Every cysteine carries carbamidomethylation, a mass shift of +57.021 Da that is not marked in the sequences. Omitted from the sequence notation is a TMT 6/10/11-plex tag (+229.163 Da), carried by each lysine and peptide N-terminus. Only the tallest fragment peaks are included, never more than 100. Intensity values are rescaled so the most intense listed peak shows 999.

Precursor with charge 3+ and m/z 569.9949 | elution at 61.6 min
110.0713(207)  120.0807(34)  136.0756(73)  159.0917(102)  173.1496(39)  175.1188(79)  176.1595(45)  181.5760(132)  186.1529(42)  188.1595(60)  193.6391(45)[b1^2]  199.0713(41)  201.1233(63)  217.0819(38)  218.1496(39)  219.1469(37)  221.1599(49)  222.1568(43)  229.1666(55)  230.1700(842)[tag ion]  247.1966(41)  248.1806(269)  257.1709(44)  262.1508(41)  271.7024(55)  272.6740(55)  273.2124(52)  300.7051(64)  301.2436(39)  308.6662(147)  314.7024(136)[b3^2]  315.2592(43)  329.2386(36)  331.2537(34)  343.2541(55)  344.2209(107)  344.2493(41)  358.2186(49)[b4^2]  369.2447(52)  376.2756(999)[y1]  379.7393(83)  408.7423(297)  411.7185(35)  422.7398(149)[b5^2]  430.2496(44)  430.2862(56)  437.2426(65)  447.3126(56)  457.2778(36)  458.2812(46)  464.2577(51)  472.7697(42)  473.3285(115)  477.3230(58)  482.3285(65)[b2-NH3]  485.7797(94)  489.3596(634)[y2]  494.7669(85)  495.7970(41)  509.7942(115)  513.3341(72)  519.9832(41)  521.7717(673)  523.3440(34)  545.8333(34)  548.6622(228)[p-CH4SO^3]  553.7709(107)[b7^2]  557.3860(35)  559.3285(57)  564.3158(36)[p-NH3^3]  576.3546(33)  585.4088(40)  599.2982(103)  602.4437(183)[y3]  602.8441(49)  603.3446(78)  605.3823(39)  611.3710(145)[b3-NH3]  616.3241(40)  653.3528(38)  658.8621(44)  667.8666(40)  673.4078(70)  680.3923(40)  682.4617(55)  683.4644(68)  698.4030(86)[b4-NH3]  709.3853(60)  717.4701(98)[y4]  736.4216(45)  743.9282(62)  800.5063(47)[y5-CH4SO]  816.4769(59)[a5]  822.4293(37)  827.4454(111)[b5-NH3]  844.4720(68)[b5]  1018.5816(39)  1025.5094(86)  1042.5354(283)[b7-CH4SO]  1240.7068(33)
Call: RLESEM(ox)DILK (confidence 99%)
Molecular formula: C68[13C]8H132N16[15N]2O23S; Error: -0.8 ppm; Intensity explained: 43%; Bonds covered: 8 of 9; From protein: RAB11-binding protein RELCH (Relch, Q148V7); Stretches of unproven order: L2-E3

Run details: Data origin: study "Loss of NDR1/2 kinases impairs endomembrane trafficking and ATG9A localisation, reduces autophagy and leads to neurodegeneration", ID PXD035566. The biological material was derived from Mus musculus. Sample details: strain: C57BL/6J background; material: hippocampus; time: postnatal day 20; extract: total proteome (phospho-enrichment flow-through), high-pH reversed-phase fraction; tmt mix: 5 control and 5 Ndr1/2 double knockout hippocampi; fraction: high-pH fraction 4. The protein sample was treated with trypsin for digestion. Spectra were acquired by HCD fragmentation; the instrument was Orbitrap Eclipse.